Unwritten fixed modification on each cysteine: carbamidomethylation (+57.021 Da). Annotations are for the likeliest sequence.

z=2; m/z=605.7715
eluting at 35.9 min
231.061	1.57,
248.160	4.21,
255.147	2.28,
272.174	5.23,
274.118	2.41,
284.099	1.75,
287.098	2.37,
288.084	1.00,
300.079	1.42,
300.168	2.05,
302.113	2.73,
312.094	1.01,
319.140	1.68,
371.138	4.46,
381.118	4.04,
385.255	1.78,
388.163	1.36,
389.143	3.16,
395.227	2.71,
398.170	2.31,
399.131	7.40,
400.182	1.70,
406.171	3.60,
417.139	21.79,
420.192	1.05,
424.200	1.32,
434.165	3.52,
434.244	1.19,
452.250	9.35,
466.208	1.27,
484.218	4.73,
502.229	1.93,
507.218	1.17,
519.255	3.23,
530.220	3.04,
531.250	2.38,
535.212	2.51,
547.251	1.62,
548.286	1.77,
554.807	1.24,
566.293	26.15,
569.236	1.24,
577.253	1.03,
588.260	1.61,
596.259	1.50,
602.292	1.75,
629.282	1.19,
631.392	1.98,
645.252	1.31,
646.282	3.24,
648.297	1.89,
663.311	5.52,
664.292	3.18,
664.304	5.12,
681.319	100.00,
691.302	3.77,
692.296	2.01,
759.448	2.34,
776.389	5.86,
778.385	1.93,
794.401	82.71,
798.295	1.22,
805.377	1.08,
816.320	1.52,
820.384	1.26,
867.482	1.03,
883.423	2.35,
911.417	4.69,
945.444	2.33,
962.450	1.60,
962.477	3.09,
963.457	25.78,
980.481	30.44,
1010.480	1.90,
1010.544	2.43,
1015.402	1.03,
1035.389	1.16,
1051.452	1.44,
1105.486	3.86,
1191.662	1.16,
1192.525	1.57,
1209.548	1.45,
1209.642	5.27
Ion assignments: 248.160 -> y2 +TK | 395.227 -> y3 +F | 452.250 -> y4 +G | 566.293 -> y5 +N | 681.319 -> y6 +D | 794.401 -> y7 +I | 980.481 -> y8 +W | 231.061 -> b2 +DD | 417.139 -> b3 +W | 530.220 -> b4 +I | 645.252 -> b5 +D | 816.320 -> b7 +NG | 434.244 -> y4-H2O | 548.286 -> y5-H2O | 663.311 -> y6-H2O | 664.292 -> y6-NH3 | 776.389 -> y7-H2O | 962.477 -> y8-H2O | 963.457 -> y8-NH3 | 399.131 -> b3-H2O | 798.295 -> b7-H2O | 389.143 -> a3 | 502.229 -> a4 | 272.174 -> WI-CO internal | 274.118 -> DW-CO internal | 287.098 -> DNG internal | 300.168 -> WI internal | 302.113 -> DW internal | 319.140 -> NGF internal | 400.182 -> IDNG internal | 434.165 -> DNGF internal
Candidate: DDWIDNGFTK
How sure: 99%
Mods: none
Backbone bonds with an ion: 7 of 9
Protein's organism: Caulobacter vibrioides
Measured neutral mass: 1209.528 Da

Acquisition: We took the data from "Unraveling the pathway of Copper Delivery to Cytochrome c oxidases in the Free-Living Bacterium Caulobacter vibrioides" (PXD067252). The sample was prepared from Caulobacter vibrioides NA1000. Conditions of this sample: strain: NA1000; material: whole cells. The digesting enzyme was trypsin. MS/MS acquired on timsTOF Pro.